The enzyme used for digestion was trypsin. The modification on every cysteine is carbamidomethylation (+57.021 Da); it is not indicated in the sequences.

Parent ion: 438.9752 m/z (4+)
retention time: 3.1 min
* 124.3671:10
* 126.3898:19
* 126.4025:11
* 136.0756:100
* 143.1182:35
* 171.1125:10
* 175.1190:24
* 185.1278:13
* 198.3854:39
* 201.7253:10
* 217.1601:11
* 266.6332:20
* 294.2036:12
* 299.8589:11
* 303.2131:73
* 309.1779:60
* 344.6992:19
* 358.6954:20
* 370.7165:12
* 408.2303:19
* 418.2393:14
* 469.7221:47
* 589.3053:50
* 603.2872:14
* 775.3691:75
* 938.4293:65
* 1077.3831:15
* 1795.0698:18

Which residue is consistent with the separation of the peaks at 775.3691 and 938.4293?
The interval measures 163.0602 and matches tyrosine (Y), residue mass 163.0633.

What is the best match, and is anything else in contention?
HKEHIAVYGEGNDKR
Confidence in the match: very high
Runners-up: none in contention

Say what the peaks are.
immonium Y 136.0756; internal-AV-CO 143.1182; internal-AV 171.1125; y1+ 175.1190; internal-IA 185.1278; b4++ 266.6332; y2+ 303.2131; b6++ 358.6954; b7++ 408.2303; y3+ 418.2393; y8++ 469.7221; y5+ 589.3053; y7+ 775.3691; y8+ 938.4293

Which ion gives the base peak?
m/z: 136.0756 | Ion: immonium Y | Description: the immonium ion of tyrosine

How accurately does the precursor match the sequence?
The mass error is +0.8 ppm, as the calculated m/z is 438.9749.

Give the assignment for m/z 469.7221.
You are looking at y8++ at m/z 469.7221, which corresponds to the last 8 residues (YGEGNDKR), charge 2+.

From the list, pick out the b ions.
b4, b6 and b7.